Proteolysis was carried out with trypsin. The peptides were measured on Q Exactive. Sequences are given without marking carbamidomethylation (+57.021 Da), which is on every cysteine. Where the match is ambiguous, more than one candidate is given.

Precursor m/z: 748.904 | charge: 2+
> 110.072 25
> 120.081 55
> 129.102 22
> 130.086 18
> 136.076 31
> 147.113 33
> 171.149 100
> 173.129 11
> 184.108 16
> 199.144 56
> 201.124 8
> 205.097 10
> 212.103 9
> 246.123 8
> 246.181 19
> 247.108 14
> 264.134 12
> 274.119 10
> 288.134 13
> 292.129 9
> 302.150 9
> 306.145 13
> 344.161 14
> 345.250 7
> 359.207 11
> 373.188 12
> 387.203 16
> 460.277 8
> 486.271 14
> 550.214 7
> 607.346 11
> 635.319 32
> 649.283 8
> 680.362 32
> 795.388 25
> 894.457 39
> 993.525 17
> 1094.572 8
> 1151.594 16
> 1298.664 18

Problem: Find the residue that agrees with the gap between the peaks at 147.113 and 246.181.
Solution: The match is valine (V): gap 99.068, residue mass 99.068.

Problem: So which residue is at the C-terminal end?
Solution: Lysine, symbol K.

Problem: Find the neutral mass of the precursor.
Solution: The neutral mass is 1495.793 Da, from (m/z − 1.00728) × 2.

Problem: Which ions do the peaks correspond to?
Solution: y1 +K (147.11); y2 +V (246.18); y3 +V (345.25); y4 +D (460.28); y6 +GY (680.36); y10 (1094.57); y11 +G (1151.59); y12 +F (1298.66); b2 +VV (199.14); y1-18 (129.10); y1-17 (130.09); a2 (171.15); internal FG (205.10); internal FGS-18 (274.12); internal FGS (292.13); imm. F (120.08); imm. Y (136.08)

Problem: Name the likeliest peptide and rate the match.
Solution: VVFGSVVEGYDVVK (almost certain, 99%)

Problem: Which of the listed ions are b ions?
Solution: b2.